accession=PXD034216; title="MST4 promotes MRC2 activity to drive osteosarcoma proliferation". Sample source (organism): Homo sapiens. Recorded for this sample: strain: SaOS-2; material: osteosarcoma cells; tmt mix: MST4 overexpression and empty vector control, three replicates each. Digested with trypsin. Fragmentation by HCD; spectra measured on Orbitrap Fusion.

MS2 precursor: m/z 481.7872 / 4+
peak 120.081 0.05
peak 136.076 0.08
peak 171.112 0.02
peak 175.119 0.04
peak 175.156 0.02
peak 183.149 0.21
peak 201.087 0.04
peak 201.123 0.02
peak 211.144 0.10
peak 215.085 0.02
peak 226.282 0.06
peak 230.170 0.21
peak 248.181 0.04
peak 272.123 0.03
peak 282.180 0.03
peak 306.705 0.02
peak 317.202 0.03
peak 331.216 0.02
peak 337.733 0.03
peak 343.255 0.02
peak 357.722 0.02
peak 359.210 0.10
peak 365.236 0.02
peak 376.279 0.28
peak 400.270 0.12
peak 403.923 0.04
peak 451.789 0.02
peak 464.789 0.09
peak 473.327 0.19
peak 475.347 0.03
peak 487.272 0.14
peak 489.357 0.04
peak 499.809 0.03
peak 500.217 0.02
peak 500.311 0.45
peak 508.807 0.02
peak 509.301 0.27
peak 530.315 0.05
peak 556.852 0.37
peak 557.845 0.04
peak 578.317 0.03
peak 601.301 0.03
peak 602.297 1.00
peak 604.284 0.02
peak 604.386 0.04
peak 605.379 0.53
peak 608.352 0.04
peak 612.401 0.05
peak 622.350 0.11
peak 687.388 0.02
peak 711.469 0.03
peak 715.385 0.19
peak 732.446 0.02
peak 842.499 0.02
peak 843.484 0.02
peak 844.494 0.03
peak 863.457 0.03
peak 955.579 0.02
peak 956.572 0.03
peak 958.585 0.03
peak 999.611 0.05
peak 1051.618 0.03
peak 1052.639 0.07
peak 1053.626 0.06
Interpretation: [TMT6plex]-EQDLPLAEAVRPK[TMT6plex] (prob. 0.99)
Modifications: a TMT 6/10/11-plex tag on the N-terminus and a TMT 6/10/11-plex tag on K13 | Elemental formula: C80[13C]8H148N20[15N]2O25 | Monoisotopic mass: 1923.1195 Da | Precursor mass error: +0.1 ppm | Intensity explained: 73% | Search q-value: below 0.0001
Labelled peaks:
- 602.30: b3
- 605.38: y9++
- 500.31: y7++
- 556.85: y8++
- 376.28: y1
- 230.17: tag ion
- 183.15: LP-CO internal
- 473.33: y2
- 715.39: b4
- 487.27: b2
- 400.27: y5++
- 359.21: b1
- 211.14: LP internal
- 464.79: y6++
- 999.61: y7
- 612.40: y3-NH3
- 201.09: AE internal
- 403.92: y9+++
- 272.12: AEA internal
- 282.18: PLA internal
- 711.47: y4-NH3
- 171.11: AV internal
- 331.22: a1
- 687.39: a4
- 306.71: y3-NH3++